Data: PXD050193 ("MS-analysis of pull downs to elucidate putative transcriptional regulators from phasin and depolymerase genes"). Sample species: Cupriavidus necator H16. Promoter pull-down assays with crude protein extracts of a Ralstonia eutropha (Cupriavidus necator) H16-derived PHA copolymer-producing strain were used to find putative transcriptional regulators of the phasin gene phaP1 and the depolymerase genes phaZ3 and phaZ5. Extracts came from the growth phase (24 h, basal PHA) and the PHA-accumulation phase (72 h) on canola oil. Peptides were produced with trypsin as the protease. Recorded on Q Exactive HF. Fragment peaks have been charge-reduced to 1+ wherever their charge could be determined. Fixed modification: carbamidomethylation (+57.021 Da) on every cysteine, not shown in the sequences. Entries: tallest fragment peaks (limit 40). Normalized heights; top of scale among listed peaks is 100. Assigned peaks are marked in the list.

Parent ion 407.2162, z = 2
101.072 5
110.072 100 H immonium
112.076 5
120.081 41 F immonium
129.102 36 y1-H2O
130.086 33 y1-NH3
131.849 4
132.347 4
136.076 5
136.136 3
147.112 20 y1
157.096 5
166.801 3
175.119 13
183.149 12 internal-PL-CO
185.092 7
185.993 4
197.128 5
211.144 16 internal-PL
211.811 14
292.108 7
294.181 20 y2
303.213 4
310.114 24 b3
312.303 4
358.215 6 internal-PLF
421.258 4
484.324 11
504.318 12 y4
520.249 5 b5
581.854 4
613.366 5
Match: DGHPLFK - more likely than not, 75%
Observed mass: 812.418 Da